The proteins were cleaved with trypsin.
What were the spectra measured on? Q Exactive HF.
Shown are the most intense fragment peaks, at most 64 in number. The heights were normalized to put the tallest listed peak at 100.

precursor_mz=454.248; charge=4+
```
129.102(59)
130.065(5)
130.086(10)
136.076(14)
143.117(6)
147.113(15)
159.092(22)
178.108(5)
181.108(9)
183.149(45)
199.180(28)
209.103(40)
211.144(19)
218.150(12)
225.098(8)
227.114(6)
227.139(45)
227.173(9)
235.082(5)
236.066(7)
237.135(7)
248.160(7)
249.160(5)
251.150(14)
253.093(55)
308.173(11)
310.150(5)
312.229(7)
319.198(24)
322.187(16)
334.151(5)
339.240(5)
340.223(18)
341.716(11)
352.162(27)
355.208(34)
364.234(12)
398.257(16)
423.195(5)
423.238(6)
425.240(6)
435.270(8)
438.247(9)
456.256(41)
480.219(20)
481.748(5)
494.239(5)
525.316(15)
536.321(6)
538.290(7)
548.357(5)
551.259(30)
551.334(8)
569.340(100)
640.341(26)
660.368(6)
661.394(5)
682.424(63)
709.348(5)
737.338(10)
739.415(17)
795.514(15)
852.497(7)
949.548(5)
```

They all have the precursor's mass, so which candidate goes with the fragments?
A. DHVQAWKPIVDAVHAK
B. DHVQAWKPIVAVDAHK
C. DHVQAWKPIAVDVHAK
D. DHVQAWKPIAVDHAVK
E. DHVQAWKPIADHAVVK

DHVQAWKPIVDAVHAK, option A. Matched b and y ions: 16 for A, 14 for B, 14 for C, 11 for D and 11 for E.

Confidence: 99%
Fragment annotation:
129.102 y1-H2O
130.086 y1-NH3
147.113 y1
159.092 W immonium
178.108 y3²⁺
218.150 y2
225.098 a2
235.082 b2-H2O
253.093 b2
308.173 int AVH
334.151 b3-H2O
339.240 int KPI
352.162 b3
355.208 y3
425.240 int PIVD
480.219 b4
481.748 b8²⁺
525.316 y5
538.290 b9²⁺
551.259 b5
640.341 y6
737.338 b6
739.415 y7
852.497 y8
949.548 y9